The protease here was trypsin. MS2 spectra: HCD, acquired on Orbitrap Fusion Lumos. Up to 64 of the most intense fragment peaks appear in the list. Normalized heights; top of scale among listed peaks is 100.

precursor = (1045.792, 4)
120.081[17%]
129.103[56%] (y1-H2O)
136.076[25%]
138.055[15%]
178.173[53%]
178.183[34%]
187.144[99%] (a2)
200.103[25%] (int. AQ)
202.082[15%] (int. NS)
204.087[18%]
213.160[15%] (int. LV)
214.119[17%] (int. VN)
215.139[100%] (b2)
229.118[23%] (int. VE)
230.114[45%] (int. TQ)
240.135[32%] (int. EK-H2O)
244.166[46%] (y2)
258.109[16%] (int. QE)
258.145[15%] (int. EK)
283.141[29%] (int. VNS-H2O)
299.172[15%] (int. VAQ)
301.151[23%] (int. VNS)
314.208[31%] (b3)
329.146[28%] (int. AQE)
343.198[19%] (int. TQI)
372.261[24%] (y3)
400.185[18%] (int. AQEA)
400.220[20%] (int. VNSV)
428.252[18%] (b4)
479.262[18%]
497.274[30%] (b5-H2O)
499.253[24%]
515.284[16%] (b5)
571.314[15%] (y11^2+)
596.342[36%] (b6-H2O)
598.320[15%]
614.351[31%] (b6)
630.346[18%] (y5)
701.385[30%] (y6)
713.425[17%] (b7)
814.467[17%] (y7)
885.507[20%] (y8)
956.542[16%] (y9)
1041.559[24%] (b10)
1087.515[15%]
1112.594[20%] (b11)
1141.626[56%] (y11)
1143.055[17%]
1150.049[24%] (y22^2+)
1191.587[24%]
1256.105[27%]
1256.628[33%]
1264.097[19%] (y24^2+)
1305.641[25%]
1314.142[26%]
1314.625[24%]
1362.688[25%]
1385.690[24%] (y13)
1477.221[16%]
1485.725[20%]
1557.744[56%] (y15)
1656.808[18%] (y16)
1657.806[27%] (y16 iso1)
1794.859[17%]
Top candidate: TLVNSVVAQEAVTQIVEVGTM(ox)VTHVGDEN(deam)GQAAIAEEKPK with an M+1 precursor, probable
PTMs: oxidation on M21 and deamidation on N29
Formula: C178H296N48O65S
Theoretical neutral mass: 4178.1053 Da
Precursor neutral mass: 4179.139 Da (M+1 peak)
Residues the ladder does not order: T1-L2, A8-E10, V12-V16, E17-V18, G19-H24, G26-D27, E28-N29, G30-Q31, P39-K40